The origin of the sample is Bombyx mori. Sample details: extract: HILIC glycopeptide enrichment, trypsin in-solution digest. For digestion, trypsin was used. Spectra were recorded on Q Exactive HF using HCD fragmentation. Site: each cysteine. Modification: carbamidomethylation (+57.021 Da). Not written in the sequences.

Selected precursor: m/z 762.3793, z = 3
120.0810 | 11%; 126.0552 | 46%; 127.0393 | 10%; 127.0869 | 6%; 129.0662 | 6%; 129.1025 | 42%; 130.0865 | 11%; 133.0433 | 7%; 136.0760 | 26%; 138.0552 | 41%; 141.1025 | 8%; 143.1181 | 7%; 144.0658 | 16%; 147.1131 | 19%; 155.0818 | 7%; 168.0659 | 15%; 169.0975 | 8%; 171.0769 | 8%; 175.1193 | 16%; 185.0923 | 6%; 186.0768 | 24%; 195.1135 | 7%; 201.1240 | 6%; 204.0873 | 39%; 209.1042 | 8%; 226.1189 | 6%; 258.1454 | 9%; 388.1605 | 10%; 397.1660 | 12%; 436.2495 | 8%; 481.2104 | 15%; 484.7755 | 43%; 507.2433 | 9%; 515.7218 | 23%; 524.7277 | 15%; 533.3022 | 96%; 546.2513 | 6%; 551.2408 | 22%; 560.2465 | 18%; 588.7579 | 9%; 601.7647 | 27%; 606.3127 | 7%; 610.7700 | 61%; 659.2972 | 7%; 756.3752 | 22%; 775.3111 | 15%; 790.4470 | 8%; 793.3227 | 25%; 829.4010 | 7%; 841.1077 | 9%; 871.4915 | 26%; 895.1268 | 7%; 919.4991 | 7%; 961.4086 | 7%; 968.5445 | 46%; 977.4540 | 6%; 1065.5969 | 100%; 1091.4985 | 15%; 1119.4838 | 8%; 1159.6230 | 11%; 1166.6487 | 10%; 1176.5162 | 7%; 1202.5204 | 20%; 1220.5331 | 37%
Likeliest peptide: HADSHSGTPASATPPPAVSAAVEK
Match confidence: 90%
Calculated mass: 2284.1084 Da; Intensity explained: 66%; Backbone bonds with an ion: 9 of 23; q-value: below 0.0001; Measured neutral mass: 2284.116 Da
Assigned peaks:
| m/z | ion |
|---|---|
| 1065.5969 | y11 |
| 533.3022 | y11^2+ |
| 610.7700 | b13^2+ |
| 968.5445 | y10 |
| 484.7755 | y10^2+ |
| 129.1025 | y1-H2O |
| 1220.5331 | b13 |
| 601.7647 | b13-H2O^2+ |
| 871.4915 | y9 |
| 793.3227 | b8 |
| 515.7218 | b11-H2O^2+ |
| 756.3752 | p-H2O^3+ |
| 551.2408 | b12-H2O^2+ |
| 1202.5204 | b13-H2O |
| 147.1131 | y1 |
| 560.2465 | b12^2+ |
| 524.7277 | b11^2+ |
| 481.2104 | b10^2+ |
| 775.3111 | b8-H2O |
| 397.1660 | b8^2+ |
| 130.0865 | y1-NH3 |
| 388.1605 | b8-H2O^2+ |
| 1166.6487 | y12 |
| 258.1454 | y2-H2O |
| 1119.4838 | b12 |
| 169.0975 | internal PA |
| 141.1025 | internal PA-CO |
| 209.1042 | b2 |
| 436.2495 | y9^2+ |
| 195.1135 | internal PP |
| 659.2972 | b14^2+ |
| 961.4086 | b10 |